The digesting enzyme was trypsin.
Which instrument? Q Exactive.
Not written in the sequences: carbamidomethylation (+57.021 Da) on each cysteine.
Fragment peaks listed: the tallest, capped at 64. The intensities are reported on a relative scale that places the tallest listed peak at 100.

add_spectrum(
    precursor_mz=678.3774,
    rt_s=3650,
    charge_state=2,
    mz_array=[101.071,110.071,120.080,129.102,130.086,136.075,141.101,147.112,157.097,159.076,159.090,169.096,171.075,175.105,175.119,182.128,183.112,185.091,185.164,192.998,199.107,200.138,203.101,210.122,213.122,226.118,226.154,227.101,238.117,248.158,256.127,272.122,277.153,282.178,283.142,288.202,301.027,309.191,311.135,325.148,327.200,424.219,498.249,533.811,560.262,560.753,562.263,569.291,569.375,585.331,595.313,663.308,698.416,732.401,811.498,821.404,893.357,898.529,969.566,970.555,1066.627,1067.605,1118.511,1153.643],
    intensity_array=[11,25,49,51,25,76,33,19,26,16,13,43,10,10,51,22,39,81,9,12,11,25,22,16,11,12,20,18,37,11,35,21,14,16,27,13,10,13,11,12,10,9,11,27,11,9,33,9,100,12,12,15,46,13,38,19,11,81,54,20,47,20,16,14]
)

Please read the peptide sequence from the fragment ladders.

The precursor appears at m/z 678.3774 with charge 2+; its neutral mass is 1354.740 Da.

y ladder (C-terminus first), start = water + proton (19.018):
y1 175.119: +156.101 = R
y2 288.202: +113.083 = L/I
y? 569.375: +281.173 = a gap that this step does not resolve
y? 698.416: +129.041 = E
y? 811.498: +113.082 = L/I
y? 898.529: +87.031 = S
y? 969.566: +71.037 = A
y? 1066.627: +97.061 = P
y? 1153.643: +87.016 = S
What remains between the final y ion and the whole peptide (MH+)? 202.10 = a gap consistent with T + T

Result: [202.10]SPASLE[281.173]LR, incomplete where a mass is shown. L stands for leucine or isoleucine, which have the same mass.

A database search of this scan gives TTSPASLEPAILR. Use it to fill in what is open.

202.10 Da is TT, whose residues add up to 202.095.
281.173 Da is PAI, whose residues add up to 281.174.
The whole peptide comes to 1354.746 Da, against 1354.740 measured.

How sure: 0.99
Assignments:
| m/z | ion |
|---|---|
| 175.12 | y1 |
| 288.20 | y2 |
| 569.38 | y5 |
| 698.42 | y6 |
| 811.50 | y7 |
| 898.53 | y8 |
| 969.57 | y9 |
| 1066.63 | y10 |
| 533.81 | y10^2 |
| 1153.64 | y11 |
| 203.10 | b2 |
| 185.09 | b2-18 |
| 272.12 | b3-18 |
| 175.11 | a2 |
| 238.12 | internal-SPA-18 |
| 256.13 | internal-SPA |
| 282.18 | internal-PAI |
| 498.25 | internal-PASLE |